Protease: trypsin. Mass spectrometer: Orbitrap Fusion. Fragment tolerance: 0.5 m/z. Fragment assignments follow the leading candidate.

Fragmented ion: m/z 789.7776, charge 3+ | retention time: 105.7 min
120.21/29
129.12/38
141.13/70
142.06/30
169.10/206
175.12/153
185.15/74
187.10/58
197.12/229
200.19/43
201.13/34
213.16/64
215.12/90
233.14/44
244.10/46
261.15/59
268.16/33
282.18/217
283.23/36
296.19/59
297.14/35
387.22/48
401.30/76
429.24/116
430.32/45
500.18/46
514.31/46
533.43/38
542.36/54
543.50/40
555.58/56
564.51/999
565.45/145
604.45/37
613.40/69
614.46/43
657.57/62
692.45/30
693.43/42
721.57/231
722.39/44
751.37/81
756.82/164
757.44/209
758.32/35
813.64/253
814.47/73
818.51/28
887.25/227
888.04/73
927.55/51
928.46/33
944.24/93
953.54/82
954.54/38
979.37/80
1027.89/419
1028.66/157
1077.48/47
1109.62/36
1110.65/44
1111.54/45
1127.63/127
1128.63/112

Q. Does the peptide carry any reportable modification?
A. No.

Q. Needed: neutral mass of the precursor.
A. 2366.311 Da, calculated as (m/z − 1.00728) × 3.

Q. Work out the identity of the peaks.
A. 175.12 (y1 +R); 387.22 (y3 +PD); 818.51 (y7); 564.51 (y10²⁺ +PVL); 657.57 (y12²⁺ +AD); 721.57 (y14²⁺ +GA); 756.82 (y15²⁺ +A); 813.64 (y16²⁺ +L); 887.25 (y17²⁺ +F); 979.37 (y19²⁺ +AL); 1027.89 (y20²⁺ +P); 215.12 (b2 +IT); 1109.62 (y10-H2O); 1110.65 (y10-NH3); 197.12 (b2-H2O); 296.19 (b3-H2O); 187.10 (a2); 1127.63 (y10 or y22²⁺); 120.21 (imm(F))

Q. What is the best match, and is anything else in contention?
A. ITVPALFLAGAADPVLGFARPDR
Reliability: 0.99

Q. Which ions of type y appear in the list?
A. y1, y3, y7, y10, y12, y14, y15, y16, y17, y19 and y20.

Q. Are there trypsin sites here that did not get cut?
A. No.